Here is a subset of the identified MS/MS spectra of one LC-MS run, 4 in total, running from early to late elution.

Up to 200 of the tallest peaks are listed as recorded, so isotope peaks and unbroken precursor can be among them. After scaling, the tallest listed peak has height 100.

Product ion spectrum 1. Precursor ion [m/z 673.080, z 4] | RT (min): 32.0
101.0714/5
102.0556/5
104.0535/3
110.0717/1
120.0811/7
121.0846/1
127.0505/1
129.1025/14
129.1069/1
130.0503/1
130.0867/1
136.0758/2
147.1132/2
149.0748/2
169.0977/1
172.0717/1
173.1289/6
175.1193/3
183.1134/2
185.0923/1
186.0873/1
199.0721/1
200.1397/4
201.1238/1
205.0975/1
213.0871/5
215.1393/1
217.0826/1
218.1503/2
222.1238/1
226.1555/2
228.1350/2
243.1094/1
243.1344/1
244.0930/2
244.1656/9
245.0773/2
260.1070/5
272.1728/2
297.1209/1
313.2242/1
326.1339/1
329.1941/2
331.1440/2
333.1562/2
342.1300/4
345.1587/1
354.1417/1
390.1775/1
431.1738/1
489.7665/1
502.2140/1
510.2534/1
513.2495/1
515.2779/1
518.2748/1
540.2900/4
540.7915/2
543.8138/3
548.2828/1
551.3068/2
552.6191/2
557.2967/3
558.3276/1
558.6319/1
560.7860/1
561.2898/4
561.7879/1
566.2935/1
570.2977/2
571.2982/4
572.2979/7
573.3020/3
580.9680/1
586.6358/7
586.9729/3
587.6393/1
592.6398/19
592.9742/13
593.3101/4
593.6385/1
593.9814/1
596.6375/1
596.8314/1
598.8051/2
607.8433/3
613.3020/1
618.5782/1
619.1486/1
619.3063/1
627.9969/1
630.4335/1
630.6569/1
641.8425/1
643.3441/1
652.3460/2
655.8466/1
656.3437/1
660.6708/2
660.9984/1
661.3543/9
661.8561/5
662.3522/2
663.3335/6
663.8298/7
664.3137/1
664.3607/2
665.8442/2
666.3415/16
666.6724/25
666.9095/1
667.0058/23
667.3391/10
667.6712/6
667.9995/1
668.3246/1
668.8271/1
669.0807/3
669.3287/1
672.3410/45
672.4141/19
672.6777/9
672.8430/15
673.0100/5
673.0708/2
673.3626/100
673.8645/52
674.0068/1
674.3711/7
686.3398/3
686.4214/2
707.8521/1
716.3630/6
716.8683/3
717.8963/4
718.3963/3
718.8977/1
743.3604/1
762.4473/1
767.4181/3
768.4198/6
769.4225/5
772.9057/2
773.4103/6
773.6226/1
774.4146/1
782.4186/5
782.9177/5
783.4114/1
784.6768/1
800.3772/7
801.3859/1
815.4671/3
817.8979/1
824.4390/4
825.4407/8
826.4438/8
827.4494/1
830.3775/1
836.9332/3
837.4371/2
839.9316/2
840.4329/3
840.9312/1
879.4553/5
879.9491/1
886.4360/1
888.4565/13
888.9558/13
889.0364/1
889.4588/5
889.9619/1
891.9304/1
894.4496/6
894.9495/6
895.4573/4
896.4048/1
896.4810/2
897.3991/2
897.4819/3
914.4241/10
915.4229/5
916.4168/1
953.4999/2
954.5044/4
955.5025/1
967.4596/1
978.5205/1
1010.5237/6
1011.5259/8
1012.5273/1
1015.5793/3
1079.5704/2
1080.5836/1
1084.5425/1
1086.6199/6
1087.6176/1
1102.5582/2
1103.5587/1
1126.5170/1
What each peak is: 147.1132 -> y1, 762.4473 -> y7, 978.5205 -> y9, 489.7665 -> y9^2, 1079.5704 -> y10, 540.2900 -> y10^2, 596.8314 -> y11^2, 661.3543 -> y12^2, 717.8963 -> y13^2, 782.4186 -> y14^2, 839.9316 -> y15^2, 888.4565 -> y16^2, 592.6398 -> y16^3, 630.6569 -> y17^3, 200.1397 -> b2, 313.2242 -> b3, 557.2967 -> b5, 686.3398 -> b6, 743.3604 -> b7, 800.3772 -> b8, 914.4241 -> b9, 129.1025 -> y1-H2O, 130.0867 -> y1-NH3, 652.3460 -> y12-H2O^2, 773.4103 -> y14-H2O^2, 879.4553 -> y16-H2O^2, 183.1134 -> b2-NH3, 668.3246 -> b6-H2O, 897.3991 -> b9-NH3, 668.8271 -> parent-NH3^4, 244.0930 -> internal EGG, 342.1300 -> internal PDE, 102.0556 -> Imm-E, 540.7915 -> y10^2 isotope, 592.9742 -> y16^3 isotope, 593.3101 -> y16^3 2nd isotope, 661.8561 -> y12^2 isotope, 662.3522 -> y12^2 2nd isotope, 669.0807 -> parent-NH3^4 isotope, 669.3287 -> parent-NH3^4 2nd isotope, 718.3963 -> y13^2 isotope, 718.8977 -> y13^2 2nd isotope, 782.9177 -> y14^2 isotope, 801.3859 -> b8 isotope, 840.4329 -> y15^2 isotope, 840.9312 -> y15^2 2nd isotope, 879.9491 -> y16-H2O^2 isotope, 888.9558 -> y16^2 isotope, 889.4588 -> y16^2 2nd isotope, 889.9619 -> y16^2 3rd isotope, 915.4229 -> b9 isotope
Putative IDs: {"KAIEDEGGNPDEIEITSEGNKKTSK": "90%"}
Theoretical neutral mass: 2688.3090 Da; Order not shown by the fragments: K1-A2, E4-D5, S17-E18, G19-S24

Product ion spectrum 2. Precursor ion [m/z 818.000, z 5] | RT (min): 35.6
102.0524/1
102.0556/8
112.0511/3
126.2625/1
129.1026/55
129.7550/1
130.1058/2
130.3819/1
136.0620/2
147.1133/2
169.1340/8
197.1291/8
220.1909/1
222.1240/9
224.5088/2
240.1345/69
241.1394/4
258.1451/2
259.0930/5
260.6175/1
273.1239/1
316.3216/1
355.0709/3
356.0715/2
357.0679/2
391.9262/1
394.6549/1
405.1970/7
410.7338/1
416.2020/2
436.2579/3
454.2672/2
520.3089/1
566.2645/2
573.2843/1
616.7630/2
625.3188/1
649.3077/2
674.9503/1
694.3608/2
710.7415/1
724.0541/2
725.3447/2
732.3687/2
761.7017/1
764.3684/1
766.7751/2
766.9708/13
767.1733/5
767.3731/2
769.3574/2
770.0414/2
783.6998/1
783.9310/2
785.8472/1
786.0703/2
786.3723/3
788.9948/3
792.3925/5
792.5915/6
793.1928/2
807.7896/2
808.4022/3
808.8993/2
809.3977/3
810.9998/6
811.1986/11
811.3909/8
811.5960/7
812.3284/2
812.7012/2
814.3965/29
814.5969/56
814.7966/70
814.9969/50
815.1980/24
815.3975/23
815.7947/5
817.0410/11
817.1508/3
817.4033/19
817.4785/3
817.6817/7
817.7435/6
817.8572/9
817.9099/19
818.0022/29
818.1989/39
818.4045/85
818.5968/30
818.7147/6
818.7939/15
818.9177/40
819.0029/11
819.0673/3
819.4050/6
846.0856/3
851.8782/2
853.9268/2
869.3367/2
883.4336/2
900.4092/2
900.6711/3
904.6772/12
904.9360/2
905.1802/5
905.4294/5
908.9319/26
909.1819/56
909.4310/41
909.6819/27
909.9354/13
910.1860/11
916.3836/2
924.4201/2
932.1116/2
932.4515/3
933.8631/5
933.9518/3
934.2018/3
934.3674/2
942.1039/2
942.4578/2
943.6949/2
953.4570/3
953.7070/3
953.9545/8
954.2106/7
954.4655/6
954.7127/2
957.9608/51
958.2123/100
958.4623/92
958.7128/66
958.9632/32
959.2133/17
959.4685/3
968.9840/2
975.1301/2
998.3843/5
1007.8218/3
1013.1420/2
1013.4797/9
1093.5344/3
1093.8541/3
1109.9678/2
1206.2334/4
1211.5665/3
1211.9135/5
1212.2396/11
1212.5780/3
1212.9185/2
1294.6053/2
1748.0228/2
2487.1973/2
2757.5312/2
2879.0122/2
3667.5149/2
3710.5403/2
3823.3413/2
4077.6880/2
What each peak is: 147.1133 -> y1, 566.2645 -> y5, 694.3608 -> y6, 405.1970 -> y7^2, 924.4201 -> y8, 1294.6053 -> y11, 853.9268 -> y15^2, 770.0414 -> y20^3, 1093.8541 -> y28^3, 1211.5665 -> y31^3, 258.1451 -> b2, 454.2672 -> b4, 129.1026 -> y1-H2O, 240.1345 -> b2-H2O, 436.2579 -> b4-H2O, 767.3731 -> b13-H2O^2, 102.0556 -> a1, 814.3965 -> parent-H2O^5, 814.5969 -> parent-NH3^5, 818.0022 -> parent^5, 130.1058 -> y1-H2O isotope, 241.1394 -> b2-H2O isotope, 814.7966 -> parent-NH3^5 isotope, 814.9969 -> parent-NH3^5 2nd isotope, 815.1980 -> parent-NH3^5 3rd isotope, 818.1989 -> parent^5 isotope, 818.4045 -> parent^5 2nd isotope
Putative IDs: {"EKPVPKQNENEEENLDKEQTGNLKQELDDKSATC(cam)K": "90%"}
Theoretical neutral mass: 4084.9495 Da; Order not shown by the fragments: E1-K2, P3-V4, P5-Q7, N8-L15, D16-T20, G21-K24, Q25-L27, S31-C34

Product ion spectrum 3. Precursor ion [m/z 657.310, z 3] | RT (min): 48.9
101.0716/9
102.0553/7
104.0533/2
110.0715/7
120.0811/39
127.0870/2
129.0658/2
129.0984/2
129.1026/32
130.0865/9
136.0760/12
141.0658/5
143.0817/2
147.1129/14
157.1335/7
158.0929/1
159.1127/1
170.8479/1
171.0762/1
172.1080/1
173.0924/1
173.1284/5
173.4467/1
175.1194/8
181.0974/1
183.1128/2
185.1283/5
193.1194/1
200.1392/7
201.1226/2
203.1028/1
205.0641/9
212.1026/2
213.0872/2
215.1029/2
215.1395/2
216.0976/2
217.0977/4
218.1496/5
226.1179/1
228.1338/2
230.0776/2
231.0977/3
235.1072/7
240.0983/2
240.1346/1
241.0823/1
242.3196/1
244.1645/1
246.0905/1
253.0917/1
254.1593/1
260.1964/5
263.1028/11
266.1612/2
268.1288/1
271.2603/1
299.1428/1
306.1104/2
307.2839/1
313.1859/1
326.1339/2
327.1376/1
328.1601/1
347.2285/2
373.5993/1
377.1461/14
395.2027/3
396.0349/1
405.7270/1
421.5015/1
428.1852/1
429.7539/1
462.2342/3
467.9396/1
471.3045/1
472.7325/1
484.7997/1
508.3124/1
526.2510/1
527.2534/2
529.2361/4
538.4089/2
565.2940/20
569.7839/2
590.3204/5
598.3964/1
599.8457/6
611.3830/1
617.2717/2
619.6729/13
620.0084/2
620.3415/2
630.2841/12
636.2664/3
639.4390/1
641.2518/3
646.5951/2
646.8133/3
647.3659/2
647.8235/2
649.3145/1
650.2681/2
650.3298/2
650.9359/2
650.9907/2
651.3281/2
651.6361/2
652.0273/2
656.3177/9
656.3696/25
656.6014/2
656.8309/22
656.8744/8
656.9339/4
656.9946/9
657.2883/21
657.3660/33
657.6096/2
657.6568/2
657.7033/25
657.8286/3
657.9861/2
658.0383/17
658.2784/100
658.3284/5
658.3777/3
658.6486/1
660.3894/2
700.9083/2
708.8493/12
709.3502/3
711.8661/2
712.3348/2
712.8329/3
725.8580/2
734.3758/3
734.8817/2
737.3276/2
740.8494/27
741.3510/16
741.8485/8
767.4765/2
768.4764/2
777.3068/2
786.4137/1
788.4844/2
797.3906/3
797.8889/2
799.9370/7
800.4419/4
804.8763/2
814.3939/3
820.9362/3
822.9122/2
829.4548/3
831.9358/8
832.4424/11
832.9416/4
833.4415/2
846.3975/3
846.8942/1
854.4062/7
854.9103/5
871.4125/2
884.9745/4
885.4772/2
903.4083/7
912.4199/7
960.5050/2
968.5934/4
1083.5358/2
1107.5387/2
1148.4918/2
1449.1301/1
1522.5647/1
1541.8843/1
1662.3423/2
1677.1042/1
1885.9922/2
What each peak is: 147.1129 -> y1, 260.1964 -> y2, 347.2285 -> y3, 960.5050 -> y9, 1107.5387 -> y10, 646.8133 -> y12^2, 712.3348 -> y13^2, 740.8494 -> y14^2, 797.3906 -> y15^2, 854.4062 -> y16^2, 263.1028 -> b2, 377.1461 -> b3, 912.4199 -> b17^2, 129.1026 -> y1-H2O, 130.0865 -> y1-NH3, 201.1226 -> y4-NH3^2, 708.8493 -> y14-CH4SO^2, 529.2361 -> b5-H2O, 903.4083 -> b17-H2O^2, 235.1072 -> a2, 651.6361 -> parent-NH3^3, 104.0533 -> Imm-M, 120.0811 -> Imm-F, 709.3502 -> y14-CH4SO^2 isotope, 712.8329 -> y13^2 isotope, 741.3510 -> y14^2 isotope, 741.8485 -> y14^2 2nd isotope, 797.8889 -> y15^2 isotope, 854.9103 -> y16^2 isotope
Putative IDs: {"FDNIGMNAM(ox)ANKDNASLK": "98%"}
Theoretical neutral mass: 1968.9033 Da; Order not shown by the fragments: F1-D2, N7-A8, A10-A15

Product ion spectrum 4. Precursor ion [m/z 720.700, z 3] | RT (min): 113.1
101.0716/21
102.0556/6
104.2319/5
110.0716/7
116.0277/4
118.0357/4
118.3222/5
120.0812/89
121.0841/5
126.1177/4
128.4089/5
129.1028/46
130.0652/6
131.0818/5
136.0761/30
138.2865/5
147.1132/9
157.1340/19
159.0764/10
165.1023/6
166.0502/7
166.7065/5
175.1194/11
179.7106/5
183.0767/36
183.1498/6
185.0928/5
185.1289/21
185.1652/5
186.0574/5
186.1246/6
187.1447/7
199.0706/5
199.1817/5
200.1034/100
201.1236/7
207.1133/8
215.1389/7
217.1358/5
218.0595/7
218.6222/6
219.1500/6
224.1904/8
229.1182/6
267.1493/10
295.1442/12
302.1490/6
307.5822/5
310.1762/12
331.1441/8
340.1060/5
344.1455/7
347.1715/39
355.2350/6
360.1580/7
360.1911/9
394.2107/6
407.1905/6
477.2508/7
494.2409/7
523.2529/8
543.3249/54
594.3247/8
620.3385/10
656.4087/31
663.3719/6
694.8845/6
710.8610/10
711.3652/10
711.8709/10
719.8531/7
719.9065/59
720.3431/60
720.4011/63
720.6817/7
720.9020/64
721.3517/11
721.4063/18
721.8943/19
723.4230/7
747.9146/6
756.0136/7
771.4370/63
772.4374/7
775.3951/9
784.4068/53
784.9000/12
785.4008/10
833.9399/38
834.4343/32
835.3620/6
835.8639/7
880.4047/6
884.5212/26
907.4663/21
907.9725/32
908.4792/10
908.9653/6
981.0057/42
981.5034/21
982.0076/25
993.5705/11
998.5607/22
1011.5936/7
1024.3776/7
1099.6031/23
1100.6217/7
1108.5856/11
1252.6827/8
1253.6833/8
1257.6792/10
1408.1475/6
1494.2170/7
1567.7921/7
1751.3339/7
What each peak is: 147.1132 -> y1, 310.1762 -> y2, 594.3247 -> y5, 993.5705 -> y9, 1252.6827 -> y12, 1567.7921 -> y15, 784.4068 -> y15^2, 833.9399 -> y16^2, 907.4663 -> y17^2, 981.0057 -> y18^2, 200.1034 -> b2, 347.1715 -> b3, 494.2409 -> b4, 129.1028 -> y1-H2O, 407.1905 -> y3-NH3, 711.3652 -> y14-NH3^2, 183.0767 -> b2-NH3, 131.0818 -> internal AS-CO, 159.0764 -> internal AS, 201.1236 -> internal VE-CO, 229.1182 -> internal VE, 267.1493 -> internal FF-CO, 295.1442 -> internal FF, 344.1455 -> internal VED, 394.2107 -> internal FFV, 523.2529 -> internal FFVE, 101.0716 -> Imm-Q, 102.0556 -> Imm-E, 120.0812 -> Imm-F, 136.0761 -> Imm-Y, 121.0841 -> Imm-F isotope, 711.8709 -> y14-NH3^2 isotope, 834.4343 -> y16^2 isotope, 907.9725 -> y17^2 isotope, 908.4792 -> y17^2 2nd isotope, 981.5034 -> y18^2 isotope, 982.0076 -> y18^2 2nd isotope, 1253.6833 -> y12 isotope
Putative IDs: {"AQFFVEDASTASALKAVNYK": "90%"}
Theoretical neutral mass: 2159.0899 Da; Order not shown by the fragments: A1-Q2, E6-A8, S9-A11, S12-K15, A16-N18
Probably co-isolated: ALGTTNIDLPASLR (2+, m/z 721.40): 175.1194 -> y1, 185.1289 -> b2, 543.3249 -> y5, 656.4087 -> y6, 771.4370 -> y7, 884.5212 -> y8, 998.5607 -> y9, 1257.6792 -> y12

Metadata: Organism of origin: Homo sapiens. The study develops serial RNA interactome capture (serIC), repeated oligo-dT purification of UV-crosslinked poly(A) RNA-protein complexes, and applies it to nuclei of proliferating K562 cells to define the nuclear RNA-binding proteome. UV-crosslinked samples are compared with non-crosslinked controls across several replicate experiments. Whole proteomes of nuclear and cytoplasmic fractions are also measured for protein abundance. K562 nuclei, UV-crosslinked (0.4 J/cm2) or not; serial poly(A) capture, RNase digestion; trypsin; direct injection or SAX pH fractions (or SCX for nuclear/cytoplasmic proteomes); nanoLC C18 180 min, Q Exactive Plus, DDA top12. Sample conditions: strain: K562; material: nuclear fraction; extract: total protein; method: nanoLC-MS/MS Q Exactive Plus, data-dependent. The proteins had been digested by trypsin. Dissociation method: HCD.